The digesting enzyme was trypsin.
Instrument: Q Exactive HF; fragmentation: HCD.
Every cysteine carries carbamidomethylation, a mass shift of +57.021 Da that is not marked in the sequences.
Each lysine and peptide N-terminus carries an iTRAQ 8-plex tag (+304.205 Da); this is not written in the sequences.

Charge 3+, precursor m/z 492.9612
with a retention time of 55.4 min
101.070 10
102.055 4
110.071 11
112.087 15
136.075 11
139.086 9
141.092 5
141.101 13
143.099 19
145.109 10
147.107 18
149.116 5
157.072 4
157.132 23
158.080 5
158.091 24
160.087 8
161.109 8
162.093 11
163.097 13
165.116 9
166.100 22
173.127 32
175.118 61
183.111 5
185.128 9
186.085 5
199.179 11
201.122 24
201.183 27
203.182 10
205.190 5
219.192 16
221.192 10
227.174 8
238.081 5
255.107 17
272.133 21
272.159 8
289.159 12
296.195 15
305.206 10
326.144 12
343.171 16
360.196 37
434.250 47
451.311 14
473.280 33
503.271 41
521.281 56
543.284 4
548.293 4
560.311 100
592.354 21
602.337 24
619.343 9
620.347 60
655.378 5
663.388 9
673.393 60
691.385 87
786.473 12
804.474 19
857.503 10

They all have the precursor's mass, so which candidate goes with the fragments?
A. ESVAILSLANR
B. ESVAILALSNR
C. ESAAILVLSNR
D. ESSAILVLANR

Answer: A

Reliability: secure
Assigned peaks: 102.055: Imm-E | 112.087: Imm-R-NH3 | 157.132: internal AI-CO | 158.091: y1-NH3 | 173.127: internal LS-CO | 175.118: y1 | 183.111: internal LS-H2O | 185.128: internal AI | 186.085: internal AN | 199.179: internal IL-CO | 201.122: internal LS | 227.174: internal IL | 272.133: y2-NH3 | 272.159: internal SLA | 289.159: y2 | 343.171: y3-NH3 | 360.196: y3 | 434.250: b1 | 473.280: y4 | 503.271: b2-H2O | 521.281: b2 | 543.284: y5-NH3 | 560.311: y5 | 592.354: a3 | 602.337: b3-H2O | 620.347: b3 | 655.378: y6-H2O | 663.388: a4 | 673.393: y6 | 691.385: b4 | 786.473: y7 | 804.474: b5 | 857.503: y8